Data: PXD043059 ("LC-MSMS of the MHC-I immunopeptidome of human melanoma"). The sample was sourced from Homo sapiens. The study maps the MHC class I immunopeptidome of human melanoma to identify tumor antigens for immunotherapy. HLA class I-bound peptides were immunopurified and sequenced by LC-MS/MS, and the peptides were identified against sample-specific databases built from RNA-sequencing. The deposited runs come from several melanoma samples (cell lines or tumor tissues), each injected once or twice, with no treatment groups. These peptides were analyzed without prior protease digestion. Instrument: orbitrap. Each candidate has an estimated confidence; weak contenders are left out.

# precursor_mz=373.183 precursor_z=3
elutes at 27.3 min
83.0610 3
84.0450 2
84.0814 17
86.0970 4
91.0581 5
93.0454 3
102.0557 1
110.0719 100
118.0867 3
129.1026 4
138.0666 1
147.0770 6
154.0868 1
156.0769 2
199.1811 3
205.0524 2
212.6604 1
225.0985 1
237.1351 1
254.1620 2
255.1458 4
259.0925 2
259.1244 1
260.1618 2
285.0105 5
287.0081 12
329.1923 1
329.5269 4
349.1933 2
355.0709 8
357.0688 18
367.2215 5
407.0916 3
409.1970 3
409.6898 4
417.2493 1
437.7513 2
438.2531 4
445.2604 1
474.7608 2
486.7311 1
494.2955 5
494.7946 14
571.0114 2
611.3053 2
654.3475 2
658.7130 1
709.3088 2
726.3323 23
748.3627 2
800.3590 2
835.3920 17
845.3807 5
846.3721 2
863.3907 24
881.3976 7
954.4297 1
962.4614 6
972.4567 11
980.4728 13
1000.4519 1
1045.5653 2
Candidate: PRGWNDHVH, more likely than not; HPRGWNDHV, less likely
Measured neutral mass: 1116.527 Da
Fragment annotation for the leading candidate:
110.0719	immonium H
138.0666	y1-H2O
156.0769	y1
237.1351	b2-NH3
254.1620	b2
255.1458	y2
611.3053	b5
709.3088	b6-NH3
726.3323	b6
835.3920	a7
845.3807	b7-H2O
846.3721	b7-NH3
863.3907	b7
962.4614	b8